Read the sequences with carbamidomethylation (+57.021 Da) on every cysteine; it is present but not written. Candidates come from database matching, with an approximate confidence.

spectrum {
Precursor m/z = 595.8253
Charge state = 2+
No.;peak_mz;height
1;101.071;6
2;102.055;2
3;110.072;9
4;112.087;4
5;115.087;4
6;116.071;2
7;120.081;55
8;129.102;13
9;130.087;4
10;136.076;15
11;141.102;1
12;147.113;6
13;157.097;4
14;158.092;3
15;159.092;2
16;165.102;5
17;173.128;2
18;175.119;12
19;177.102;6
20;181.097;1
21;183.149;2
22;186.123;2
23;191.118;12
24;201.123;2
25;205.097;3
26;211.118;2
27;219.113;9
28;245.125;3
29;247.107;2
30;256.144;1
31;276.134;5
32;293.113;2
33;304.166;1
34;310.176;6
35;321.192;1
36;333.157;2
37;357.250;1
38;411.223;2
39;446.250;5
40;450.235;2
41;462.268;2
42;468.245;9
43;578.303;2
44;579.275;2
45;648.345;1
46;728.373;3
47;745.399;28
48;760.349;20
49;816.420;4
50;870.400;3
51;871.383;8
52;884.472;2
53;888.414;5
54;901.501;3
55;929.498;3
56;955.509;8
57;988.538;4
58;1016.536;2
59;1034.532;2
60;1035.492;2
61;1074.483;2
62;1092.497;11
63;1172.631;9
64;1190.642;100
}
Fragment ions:
y1	175.119
y4	462.268
y5	648.345
y6	745.399
y7	901.501
b2	219.113
b4	446.250
b7	816.420
b8	929.498
b9	1016.536
y1-NH3	158.092
y2-NH3	245.125
y6-NH3	728.373
y7-NH3	884.472
y8-NH3	955.509
a2	191.118
a9	988.538
precursor	1190.642
imm R-NH3	112.087
imm F	120.081
imm W	159.092
Top hit: AFARPWSLSR
Estimated confidence: high, 99%
Modifications: none; Theoretical neutral mass: 1189.6356 Da; Precursor mass error: +0.4 ppm; Explained intensity: 58%; Bond coverage: 8 of 9; Protein's organism: Homo sapiens

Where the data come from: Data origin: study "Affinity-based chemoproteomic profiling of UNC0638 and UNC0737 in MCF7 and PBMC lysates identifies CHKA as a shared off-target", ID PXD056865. The sample originates from Homo sapiens. Recorded for this sample: strain: MCF7; material: whole cell lysate; extract: affinity pull-down on immobilised UNC0965 (biotinylated UNC0638). Proteins were proteolysed with trypsin. MS used: Q Exactive. The peak lists were processed by MaxQuant, which moves fragments of known charge to their 1+ m/z.